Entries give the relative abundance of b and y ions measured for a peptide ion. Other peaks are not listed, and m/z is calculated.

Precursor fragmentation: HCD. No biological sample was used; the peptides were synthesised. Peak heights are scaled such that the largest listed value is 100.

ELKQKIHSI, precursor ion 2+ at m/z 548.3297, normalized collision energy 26
219.134 [43] <y2>
356.193 [86] <y3>
427.266 [100] <y7^2>
439.266 [86] <b7^2>
469.277 [29] <y4>
482.782 [100] <b8^2>
483.808 [100] <y8^2>
597.372 [43] <y5>
725.430 [86] <y6>
740.466 [29] <b6>
853.525 [43] <y7>
877.525 [43] <b7>

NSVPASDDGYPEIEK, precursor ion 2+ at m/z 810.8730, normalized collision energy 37
147.113 [8] <y1>
202.082 [35] <b2>
276.155 [11] <y2>
301.151 [34] <b3>
389.239 [17] <y3>
518.282 [4] <y4>
615.335 [100] <y5>
660.801 [6] <y12^2>
778.398 [7] <y6>
835.420 [18] <y7>
950.447 [11] <y8>
1065.474 [5] <y9>
1152.505 [19] <y10>
1223.543 [10] <y11>
1320.595 [24] <y12>

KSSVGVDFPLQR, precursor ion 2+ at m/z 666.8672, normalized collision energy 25
175.119 [14] <y1>
216.134 [18] <b2>
303.166 [5] <b3>
402.235 [25] <b4>
416.262 [1] <y3>
459.256 [5] <b5>
513.314 [25] <y4>
515.782 [2] <b10^2>
558.325 [21] <b6>
602.820 [5] <y11^2>
660.383 [100] <y5>
673.352 [70] <b7>
775.410 [45] <y6>
820.420 [11] <b8>
874.478 [12] <y7>
917.473 [1] <b9>
931.500 [76] <y8>
1030.557 [17] <b10>
1117.600 [34] <y10>
1158.615 [8] <b11>
1204.632 [56] <y11>

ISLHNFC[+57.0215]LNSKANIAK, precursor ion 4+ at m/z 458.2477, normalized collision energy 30
147.113 [52] <y1>
201.123 [25] <b2>
218.150 [32] <y2>
322.708 [3] <y6^2>
331.234 [6] <y3>
366.224 [13] <y7^2>
423.246 [17] <y8^2>
445.277 [9] <y4>
479.788 [11] <y9^2>
500.586 [14] <b13^3>
506.261 [100] <y13^3>
516.314 [40] <y5>
538.280 [8] <b14^3>
543.956 [15] <y14^3>
559.803 [22] <y10^2>
561.959 [2] <b15^3>
565.309 [7] <b5>
572.966 [91] <y15^3>
593.787 [9] <b10^2>
633.337 [18] <y11^2>
644.409 [15] <y6>
690.359 [56] <y12^2>
712.378 [3] <b6>
731.441 [29] <y7>
750.375 [17] <b13^2>
758.888 [37] <y13^2>
845.484 [25] <y8>
872.408 [9] <b7>
958.568 [9] <y9>
1265.667 [2] <y11>

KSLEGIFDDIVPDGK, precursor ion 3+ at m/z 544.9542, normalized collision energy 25
204.134 [12] <y2>
208.611 [5] <y4^2>
258.145 [5] <y5^2>
314.687 [3] <y6^2>
319.161 [3] <y3>
329.218 [2] <b3>
416.214 [100] <y4>
445.735 [2] <b8^2>
458.261 [7] <b4>
503.248 [17] <y9^2>
515.282 [79] <y5>
559.790 [3] <y10^2>
628.366 [74] <y6>
743.393 [18] <y7>
775.435 [11] <b7>
858.420 [21] <y8>
890.462 [8] <b8>
1005.489 [56] <y9>
1118.573 [28] <y10>
1217.641 [2] <b11>

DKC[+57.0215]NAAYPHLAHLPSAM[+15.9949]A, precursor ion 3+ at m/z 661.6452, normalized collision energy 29
237.090 [30] <y2>
244.129 [18] <b2>
308.127 [9] <y3>
395.159 [2] <y4>
404.160 [10] <b3>
412.174 [1] <b7^2>
460.700 [2] <b8^2>
492.212 [38] <y5>
518.203 [2] <b4>
529.230 [14] <b9^2>
532.271 [4] <y10^2>
580.798 [15] <y11^2>
585.772 [6] <b10^2>
589.240 [3] <b5>
605.296 [10] <y6>
621.290 [6] <b11^2>
660.277 [8] <b6>
662.329 [100] <y12^2>
689.820 [25] <b12^2>
697.848 [3] <y13^2>
733.366 [6] <y14^2>
742.355 [3] <y7>
746.362 [46] <b13^2>
790.388 [7] <y15^2>
794.888 [3] <b14^2>
813.392 [5] <y8>
823.340 [15] <b7>
838.404 [14] <b15^2>
870.403 [11] <y16^2>
873.923 [21] <b16^2>
926.476 [7] <y9>
1063.535 [3] <y10>
1160.588 [7] <y11>
1170.536 [2] <b10>

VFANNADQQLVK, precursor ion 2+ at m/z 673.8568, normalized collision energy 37
147.113 [44] <y1>
246.181 [30] <y2>
247.144 [100] <b2>
318.181 [12] <b3>
359.265 [26] <y3>
432.224 [2] <b4>
487.324 [22] <y4>
546.267 [2] <b5>
615.382 [32] <y5>
730.409 [39] <y6>
801.446 [31] <y7>
860.390 [2] <b8>
915.489 [25] <y8>
1029.532 [23] <y9>
1100.569 [33] <y10>
1247.638 [2] <y11>